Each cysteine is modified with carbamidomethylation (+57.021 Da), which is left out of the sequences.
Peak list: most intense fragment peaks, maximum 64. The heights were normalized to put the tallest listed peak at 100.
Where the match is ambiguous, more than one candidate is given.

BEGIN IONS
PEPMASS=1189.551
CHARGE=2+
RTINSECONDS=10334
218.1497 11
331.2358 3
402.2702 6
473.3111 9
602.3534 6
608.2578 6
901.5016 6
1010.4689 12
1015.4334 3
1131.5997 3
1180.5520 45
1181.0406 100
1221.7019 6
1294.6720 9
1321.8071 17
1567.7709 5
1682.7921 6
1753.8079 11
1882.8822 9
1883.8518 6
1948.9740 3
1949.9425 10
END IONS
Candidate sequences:
* QVMHEADCLYTEAEVEAAIAK (confidence 99%)
Monoisotopic mass: 2377.0930 Da | Matched intensity: 86% | Backbone bonds with an ion: 13 of 20 | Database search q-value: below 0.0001 | Source protein: Hypoxanthine-guanine phosphoribosyltransferase (PP_0747, Q88PV1) | Position in protein: 10-30 | Neutral mass: 2377.087 Da
Matched peaks:
218.15,y2
331.24,y3
402.27,y4
473.31,y5
602.35,y6
608.26,b5-17
901.50,y9
1010.47,y18^2
1015.43,b18-18^2
1131.60,y11
1180.55,precursor-18^2
1181.04,precursor-17^2
1294.67,y12
1567.77,y14
1682.79,y15
1753.81,y16
1882.88,y17

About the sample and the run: Species sampled: Pseudomonas putida KT2440. Experimental condition: strain: PaW85 (KT2440 isogenic); material: whole cells; genotype: wild type; medium: M9 glucose + casamino acids; time: mid-log phase. Digestion was done with trypsin. Recorded on LTQ Orbitrap XL.